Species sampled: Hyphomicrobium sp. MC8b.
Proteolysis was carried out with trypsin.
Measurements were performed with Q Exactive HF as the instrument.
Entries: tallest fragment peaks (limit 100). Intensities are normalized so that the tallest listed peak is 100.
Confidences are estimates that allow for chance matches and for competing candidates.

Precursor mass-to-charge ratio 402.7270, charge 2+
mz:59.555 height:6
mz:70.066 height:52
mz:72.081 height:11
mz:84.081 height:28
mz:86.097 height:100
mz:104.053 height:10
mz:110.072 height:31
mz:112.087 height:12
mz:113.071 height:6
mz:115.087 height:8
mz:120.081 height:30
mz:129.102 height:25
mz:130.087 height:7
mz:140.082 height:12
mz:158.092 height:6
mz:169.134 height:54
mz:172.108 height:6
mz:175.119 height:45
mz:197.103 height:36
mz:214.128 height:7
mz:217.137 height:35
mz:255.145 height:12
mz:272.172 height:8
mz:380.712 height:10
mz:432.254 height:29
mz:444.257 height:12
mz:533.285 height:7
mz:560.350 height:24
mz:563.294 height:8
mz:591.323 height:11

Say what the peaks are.
y1 +R at 175.12 | y2 +P at 272.17 | y4 +AT at 444.26 | y5 +F at 591.32 | b2 +GR at 214.13 | b5 +FAT at 533.29 | y1-NH3 at 158.09 | y2-NH3 at 255.15 | b2-NH3 at 197.10 | immonium P at 70.07 | immonium R-NH3 at 112.09 | immonium F at 120.08

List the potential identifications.
GRFATPR 98%

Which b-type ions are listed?
b2 and b5.

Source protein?
Ribonuclease R (rnr, A0A1I7N129, Hyphomicrobium facile), residues 210 to 216; the same sequence is also encoded elsewhere (other genes: 1).